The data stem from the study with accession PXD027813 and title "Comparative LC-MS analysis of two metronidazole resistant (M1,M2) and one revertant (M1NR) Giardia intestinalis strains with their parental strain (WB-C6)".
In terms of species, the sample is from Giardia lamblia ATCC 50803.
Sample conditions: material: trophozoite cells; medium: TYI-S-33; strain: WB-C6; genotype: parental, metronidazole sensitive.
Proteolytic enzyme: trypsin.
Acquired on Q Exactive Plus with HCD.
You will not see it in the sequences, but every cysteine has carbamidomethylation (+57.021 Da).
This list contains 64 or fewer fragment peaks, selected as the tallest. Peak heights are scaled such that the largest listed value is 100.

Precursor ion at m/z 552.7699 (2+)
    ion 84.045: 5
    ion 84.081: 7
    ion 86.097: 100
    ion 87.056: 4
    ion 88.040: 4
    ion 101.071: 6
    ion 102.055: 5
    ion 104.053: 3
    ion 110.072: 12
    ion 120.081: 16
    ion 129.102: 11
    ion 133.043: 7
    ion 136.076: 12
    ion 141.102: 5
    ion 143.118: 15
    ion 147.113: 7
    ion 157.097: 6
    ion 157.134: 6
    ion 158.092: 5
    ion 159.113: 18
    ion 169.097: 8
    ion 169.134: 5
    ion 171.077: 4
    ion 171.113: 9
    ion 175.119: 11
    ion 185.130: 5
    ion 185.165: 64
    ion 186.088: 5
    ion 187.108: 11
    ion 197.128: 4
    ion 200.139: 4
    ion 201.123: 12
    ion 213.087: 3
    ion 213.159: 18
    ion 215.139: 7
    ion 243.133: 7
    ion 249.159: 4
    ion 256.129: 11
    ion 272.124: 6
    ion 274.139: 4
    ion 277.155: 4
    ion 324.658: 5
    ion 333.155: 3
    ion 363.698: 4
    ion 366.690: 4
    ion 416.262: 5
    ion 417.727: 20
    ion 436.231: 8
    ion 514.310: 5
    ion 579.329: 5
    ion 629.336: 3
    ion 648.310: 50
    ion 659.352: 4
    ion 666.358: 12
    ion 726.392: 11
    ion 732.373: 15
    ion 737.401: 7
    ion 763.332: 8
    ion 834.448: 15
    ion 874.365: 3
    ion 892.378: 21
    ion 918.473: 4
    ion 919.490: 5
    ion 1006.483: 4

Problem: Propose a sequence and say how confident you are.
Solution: VIEDPDNFR (confidence 99%)

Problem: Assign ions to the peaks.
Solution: {"immonium E-H2O": 84.045, "immonium L/I": 86.097, "immonium N": 87.056, "immonium D": 88.040, "immonium E": 102.055, "immonium F": 120.081, "y1-NH3": 158.092, "y1": 175.119, "a2": 185.165, "int DP": 213.087, "b2": 213.159, "int IE-CO": 215.139, "int IE": 243.133, "y5 2+": 324.658, "y3": 436.231, "y5": 648.310, "y6": 763.332, "y7-H2O": 874.365, "y7": 892.378}